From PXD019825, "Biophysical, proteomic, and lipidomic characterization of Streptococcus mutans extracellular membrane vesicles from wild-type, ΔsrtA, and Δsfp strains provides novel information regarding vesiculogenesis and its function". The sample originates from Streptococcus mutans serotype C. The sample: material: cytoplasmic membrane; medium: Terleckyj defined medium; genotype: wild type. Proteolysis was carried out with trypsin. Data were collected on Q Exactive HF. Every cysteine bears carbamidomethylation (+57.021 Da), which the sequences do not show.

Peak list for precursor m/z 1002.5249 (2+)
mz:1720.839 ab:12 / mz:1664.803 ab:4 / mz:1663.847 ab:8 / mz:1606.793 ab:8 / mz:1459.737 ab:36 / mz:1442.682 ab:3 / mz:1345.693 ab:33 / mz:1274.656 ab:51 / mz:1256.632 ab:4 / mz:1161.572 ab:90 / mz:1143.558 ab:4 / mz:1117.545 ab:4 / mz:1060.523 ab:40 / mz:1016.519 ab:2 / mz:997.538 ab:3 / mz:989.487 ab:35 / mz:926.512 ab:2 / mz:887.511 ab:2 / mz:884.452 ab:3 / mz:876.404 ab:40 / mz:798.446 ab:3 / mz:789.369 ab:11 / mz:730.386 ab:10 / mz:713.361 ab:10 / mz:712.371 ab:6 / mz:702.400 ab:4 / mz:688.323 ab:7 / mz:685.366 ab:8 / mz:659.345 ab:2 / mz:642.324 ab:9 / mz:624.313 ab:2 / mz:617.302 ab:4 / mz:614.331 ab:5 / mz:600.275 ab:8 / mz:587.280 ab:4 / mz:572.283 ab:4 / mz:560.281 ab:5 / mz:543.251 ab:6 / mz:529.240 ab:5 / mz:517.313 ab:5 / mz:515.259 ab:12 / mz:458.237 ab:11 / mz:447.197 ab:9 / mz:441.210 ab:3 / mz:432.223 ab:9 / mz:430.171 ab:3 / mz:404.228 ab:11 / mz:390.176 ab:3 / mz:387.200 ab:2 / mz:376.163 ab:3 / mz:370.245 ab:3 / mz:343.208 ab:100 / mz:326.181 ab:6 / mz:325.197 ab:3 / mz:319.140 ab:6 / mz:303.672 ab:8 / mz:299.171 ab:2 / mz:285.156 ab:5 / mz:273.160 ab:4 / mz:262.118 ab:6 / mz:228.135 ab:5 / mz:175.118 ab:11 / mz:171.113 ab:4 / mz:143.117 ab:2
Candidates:
- IGIGGFNALTALSTTEDPAR, 99%
Precursor error: +1.4 ppm; Matched intensity: 80%; Bond coverage: 16 of 19; Source protein: 3-oxoacyl-[acyl-carrier-protein] synthase 2 (fabF, A0AAX1K2D4); Residues the ladder does not order: I1-G2, P18-A19
Peak identities: 175.118 y1, 343.208 y3, 458.237 y4, 587.280 y5, 688.323 y6, 789.369 y7, 876.404 y8, 989.487 y9, 1060.523 y10, 1161.572 y11, 1274.656 y12, 1345.693 y13, 1459.737 y14, 1606.793 y15, 1720.839 y17, 171.113 b2, 659.345 b7, 730.386 b8, 325.197 y3-H2O, 326.181 y3-NH3, 441.210 y4-NH3, 1143.558 y11-H2O, 572.283 y11-H2O²⁺, 642.324 b7-NH3, 712.371 b8-H2O, 713.361 b8-NH3, 926.512 b10-H2O, 997.538 b11-H2O, 143.117 a2, 228.135 internal GIG, 262.118 internal FN, 285.156 internal GIGG, 299.171 internal NAL, 319.140 internal GFN, 376.163 internal GGFN, 390.176 internal GFNA